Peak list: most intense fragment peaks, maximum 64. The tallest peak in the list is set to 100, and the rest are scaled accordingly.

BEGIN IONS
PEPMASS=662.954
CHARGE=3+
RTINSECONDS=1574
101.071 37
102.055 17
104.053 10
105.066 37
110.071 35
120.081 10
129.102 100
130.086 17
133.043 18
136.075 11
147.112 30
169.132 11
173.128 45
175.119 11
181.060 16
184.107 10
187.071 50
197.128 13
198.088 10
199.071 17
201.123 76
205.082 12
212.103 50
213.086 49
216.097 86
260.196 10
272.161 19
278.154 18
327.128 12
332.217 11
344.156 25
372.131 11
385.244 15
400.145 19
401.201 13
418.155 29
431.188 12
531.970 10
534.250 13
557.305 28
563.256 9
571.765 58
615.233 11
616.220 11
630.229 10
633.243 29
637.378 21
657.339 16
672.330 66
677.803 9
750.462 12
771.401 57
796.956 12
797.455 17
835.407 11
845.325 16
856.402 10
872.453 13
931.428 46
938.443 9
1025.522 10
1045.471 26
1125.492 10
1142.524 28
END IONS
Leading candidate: SQQSSDPDPNC(+57.02)VDRPVEG
Confidence: 0.99
Alternative assignments: n/a
Theoretical neutral mass: 1985.8385 Da; Bonds covered: 12 of 17; From protein: Lactotransferrin (LTF, P02788); Taxon: Homo sapiens; Observed mass: 1985.840 Da
Ion assignments: 205.082 -> y2 +EG | 401.201 -> y4 +PV | 557.305 -> y5 +R | 672.330 -> y6 +D | 771.401 -> y7 +V | 931.428 -> y8 +C(+57.02) | 1045.471 -> y9 +N | 1142.524 -> y10 +P | 571.765 -> y10^2 | 677.803 -> y12^2 +PD | 216.097 -> b2 +SQ | 344.156 -> b3 +Q | 431.188 -> b4 +S | 633.243 -> b6 +SD | 845.325 -> b8 +PD | 187.071 -> y2-H2O | 1125.492 -> y10-NH3 | 563.256 -> y10-NH3^2 | 198.088 -> b2-H2O | 199.071 -> b2-NH3 | 327.128 -> b3-NH3 | 615.233 -> b6-H2O | 616.220 -> b6-NH3 | 169.132 -> PV-CO internal | 184.107 -> PN-CO internal | 197.128 -> PV internal | 212.103 -> PN internal | 213.086 -> DP internal | 372.131 -> PNC(+57.02) internal | 418.155 -> QSSD internal | 101.071 -> immonium Q | 102.055 -> immonium E | 133.043 -> immonium C(cam)

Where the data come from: Biological source: Homo sapiens. The spectra were recorded with HCD fragmentation.